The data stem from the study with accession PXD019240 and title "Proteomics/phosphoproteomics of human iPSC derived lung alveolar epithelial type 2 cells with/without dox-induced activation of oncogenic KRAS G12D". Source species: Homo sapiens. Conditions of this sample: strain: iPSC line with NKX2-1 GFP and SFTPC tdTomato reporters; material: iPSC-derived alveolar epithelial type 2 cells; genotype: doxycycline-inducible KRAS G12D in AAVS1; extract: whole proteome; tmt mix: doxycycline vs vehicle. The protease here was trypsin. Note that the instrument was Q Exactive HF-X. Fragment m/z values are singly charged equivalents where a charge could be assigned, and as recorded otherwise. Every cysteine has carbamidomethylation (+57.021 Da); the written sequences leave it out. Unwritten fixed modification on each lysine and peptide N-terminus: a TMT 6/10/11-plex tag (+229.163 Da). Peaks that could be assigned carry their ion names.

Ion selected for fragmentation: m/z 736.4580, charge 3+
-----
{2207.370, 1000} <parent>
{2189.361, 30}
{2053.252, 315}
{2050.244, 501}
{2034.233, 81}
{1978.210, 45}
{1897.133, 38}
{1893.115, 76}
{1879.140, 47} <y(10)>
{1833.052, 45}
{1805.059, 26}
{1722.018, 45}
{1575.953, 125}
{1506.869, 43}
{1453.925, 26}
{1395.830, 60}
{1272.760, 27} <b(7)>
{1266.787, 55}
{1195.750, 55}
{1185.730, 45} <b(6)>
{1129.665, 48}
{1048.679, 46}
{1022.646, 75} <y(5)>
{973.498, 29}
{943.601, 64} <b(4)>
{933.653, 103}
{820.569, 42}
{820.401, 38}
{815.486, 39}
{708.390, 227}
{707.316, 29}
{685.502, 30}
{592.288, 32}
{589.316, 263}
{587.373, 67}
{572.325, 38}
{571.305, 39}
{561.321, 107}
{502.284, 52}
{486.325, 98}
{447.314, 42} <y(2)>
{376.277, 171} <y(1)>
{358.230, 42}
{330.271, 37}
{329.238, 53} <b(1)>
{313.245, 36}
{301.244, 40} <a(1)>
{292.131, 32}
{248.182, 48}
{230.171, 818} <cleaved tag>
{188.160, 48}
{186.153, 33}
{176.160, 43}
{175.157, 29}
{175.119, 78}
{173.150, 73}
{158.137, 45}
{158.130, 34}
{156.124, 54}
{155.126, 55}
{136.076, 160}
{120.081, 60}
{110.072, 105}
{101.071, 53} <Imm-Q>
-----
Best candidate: VKQELESMKAK
Probability: 0.90
Chemical formula: C87[13C]16H179N19[15N]4O26S | Error: -0.4 ppm | Share of listed intensity explained: 38% | Backbone bonds with an ion: 6 of 10